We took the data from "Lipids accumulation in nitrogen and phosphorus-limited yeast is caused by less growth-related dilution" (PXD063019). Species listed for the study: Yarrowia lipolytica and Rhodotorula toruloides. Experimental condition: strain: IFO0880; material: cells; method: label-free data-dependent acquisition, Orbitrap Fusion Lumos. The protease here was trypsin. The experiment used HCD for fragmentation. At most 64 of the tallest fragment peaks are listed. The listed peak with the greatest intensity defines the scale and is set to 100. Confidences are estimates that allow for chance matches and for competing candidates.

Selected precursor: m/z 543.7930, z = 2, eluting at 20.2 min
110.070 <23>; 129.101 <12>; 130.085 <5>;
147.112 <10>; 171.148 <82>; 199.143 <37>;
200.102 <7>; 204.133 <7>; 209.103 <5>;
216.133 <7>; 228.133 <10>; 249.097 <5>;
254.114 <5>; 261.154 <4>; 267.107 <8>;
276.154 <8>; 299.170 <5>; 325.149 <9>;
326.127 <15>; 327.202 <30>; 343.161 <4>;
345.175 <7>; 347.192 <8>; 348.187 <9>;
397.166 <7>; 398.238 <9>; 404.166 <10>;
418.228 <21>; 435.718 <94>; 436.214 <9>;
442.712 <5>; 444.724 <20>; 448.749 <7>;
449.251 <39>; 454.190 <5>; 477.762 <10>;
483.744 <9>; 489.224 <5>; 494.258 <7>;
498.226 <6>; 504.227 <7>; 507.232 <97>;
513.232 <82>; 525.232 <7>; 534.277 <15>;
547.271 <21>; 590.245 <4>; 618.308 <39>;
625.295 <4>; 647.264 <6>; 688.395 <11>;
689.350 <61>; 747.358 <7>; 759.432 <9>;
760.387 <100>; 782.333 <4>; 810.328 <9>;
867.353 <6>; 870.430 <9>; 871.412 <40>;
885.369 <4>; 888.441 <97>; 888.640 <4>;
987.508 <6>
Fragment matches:
* 147.112 = y1
* 276.154 = y2
* 347.192 = y3
* 418.228 = y4
* 547.271 = y5
* 618.308 = y6
* 689.350 = y7
* 345.175 = y7 2+
* 760.387 = y8
* 888.441 = y9
* 444.724 = y9 2+
* 987.508 = y10
* 494.258 = y10 2+
* 199.143 = b2
* 327.202 = b3
* 398.238 = b4
* 129.101 = y1-H2O
* 130.085 = y1-NH3
* 870.430 = y9-H2O
* 871.412 = y9-NH3
* 435.718 = y9-H2O 2+
* 436.214 = y9-NH3 2+
* 171.148 = a2
* 200.102 = int. QA
* 228.133 = int. VQ
* 299.170 = int. VQA
* 343.161 = int. AAAE
Top candidate: VVQAAAEAAEK 0.99
Modifications: none | Explained intensity: 61% | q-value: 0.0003 | Neutral mass: 1085.571 Da | Residues the ladder does not order: none